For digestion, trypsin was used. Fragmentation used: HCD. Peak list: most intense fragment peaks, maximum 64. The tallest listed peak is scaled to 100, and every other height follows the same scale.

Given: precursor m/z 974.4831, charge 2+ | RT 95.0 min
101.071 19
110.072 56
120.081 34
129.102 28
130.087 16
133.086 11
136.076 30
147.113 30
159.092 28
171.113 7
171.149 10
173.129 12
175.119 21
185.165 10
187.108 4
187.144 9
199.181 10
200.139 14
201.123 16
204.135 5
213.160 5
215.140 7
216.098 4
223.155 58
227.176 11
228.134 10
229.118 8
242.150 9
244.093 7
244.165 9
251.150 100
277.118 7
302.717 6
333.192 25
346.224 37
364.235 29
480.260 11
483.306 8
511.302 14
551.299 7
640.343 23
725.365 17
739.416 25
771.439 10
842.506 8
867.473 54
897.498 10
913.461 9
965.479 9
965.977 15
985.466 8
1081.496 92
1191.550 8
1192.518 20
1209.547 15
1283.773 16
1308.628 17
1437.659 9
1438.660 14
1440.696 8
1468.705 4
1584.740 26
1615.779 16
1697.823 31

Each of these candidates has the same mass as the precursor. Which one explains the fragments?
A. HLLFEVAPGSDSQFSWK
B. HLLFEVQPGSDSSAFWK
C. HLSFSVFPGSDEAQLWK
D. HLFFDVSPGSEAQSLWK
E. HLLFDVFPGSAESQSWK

Option B. The b and y ion matches total 13 for A, 19 for B, 5 for C, 5 for D and 9 for E.

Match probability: 99%
Fragment annotation: 101.071: imm Q, 110.072: imm H, 120.081: imm F, 129.102: y1-H2O, 130.087: y1-NH3, 147.113: y1, 159.092: imm W, 199.181: internal-LL-CO, 200.139: internal-VQ-CO, 201.123: internal-EV-CO, 223.155: a2, 227.176: internal-LL, 228.134: internal-VQ, 229.118: internal-EV, 251.150: b2, 277.118: internal-FE, 333.192: y2, 346.224: b3-H2O, 364.235: b3, 480.260: y3, 483.306: a4, 511.302: b4, 551.299: y4, 640.343: b5, 725.365: y6, 739.416: b6, 867.473: b7, 965.479: precursor-H2O^2, 965.977: precursor-NH3^2, 1081.496: y10, 1191.550: y11-H2O, 1192.518: y11-NH3, 1209.547: y11, 1308.628: y12, 1437.659: y13, 1438.660: y13 13C, 1468.705: b14, 1584.740: y14, 1615.779: b15, 1697.823: y15